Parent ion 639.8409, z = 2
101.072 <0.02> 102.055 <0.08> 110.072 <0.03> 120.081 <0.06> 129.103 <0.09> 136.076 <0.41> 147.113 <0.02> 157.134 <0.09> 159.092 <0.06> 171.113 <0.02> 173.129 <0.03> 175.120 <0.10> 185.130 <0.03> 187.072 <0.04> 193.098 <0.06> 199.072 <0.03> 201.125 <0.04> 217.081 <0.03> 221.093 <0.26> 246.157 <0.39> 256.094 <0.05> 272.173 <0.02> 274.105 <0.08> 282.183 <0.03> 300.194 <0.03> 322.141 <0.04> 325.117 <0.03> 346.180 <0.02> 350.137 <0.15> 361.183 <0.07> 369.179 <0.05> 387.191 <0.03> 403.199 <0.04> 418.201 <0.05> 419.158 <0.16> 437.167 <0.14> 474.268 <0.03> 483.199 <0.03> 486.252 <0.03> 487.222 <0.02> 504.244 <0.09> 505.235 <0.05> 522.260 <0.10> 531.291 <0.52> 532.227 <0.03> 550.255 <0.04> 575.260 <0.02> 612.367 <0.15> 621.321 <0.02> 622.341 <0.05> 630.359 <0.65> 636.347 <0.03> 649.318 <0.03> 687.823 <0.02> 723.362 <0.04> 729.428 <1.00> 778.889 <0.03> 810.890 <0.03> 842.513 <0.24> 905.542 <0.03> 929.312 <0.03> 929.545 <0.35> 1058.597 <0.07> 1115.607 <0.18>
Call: YGESIVVGIDAR
Est. probability: 0.99
Explained intensity: 81%; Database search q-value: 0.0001; Source protein: 1-(5-phosphoribosyl)-5-[(5-phosphoribosylamino)methylideneamino] imidazole-4-carboxamide isomerase (hisA, A0A1M6IUJ5); Residues: 120-131; Neutral mass: 1277.667 Da
Peak labels: immonium E at 102.055, immonium Y at 136.076, internal GI at 171.113, internal SI-CO at 173.129, y1 at 175.120, internal GE at 187.072, a2 at 193.098, internal ES-H2O at 199.072, internal SI at 201.125, internal ES at 217.081, b2 at 221.093, y2 at 246.157, internal GES-H2O at 256.094, internal GES at 274.105, internal SIV-H2O at 282.183, internal SIV at 300.194, a3 at 322.141, b3 at 350.137, y3 at 361.183, internal GESI at 387.191, b4-H2O at 419.158, b4 at 437.167, y4 at 474.268, a5 at 522.260, y5 at 531.291, b5 at 550.255, y6 at 630.359, b6 at 649.318, y7 at 729.428, y8 at 842.513, y9 at 929.545, y10 at 1058.597, y11 at 1115.607

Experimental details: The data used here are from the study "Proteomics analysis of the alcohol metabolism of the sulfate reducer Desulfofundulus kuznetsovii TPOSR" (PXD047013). This one is from Desulfofundulus sp. TPOSR. enzyme=trypsin. Fragment spectra were generated by HCD and measured on Orbitrap Exploris 480.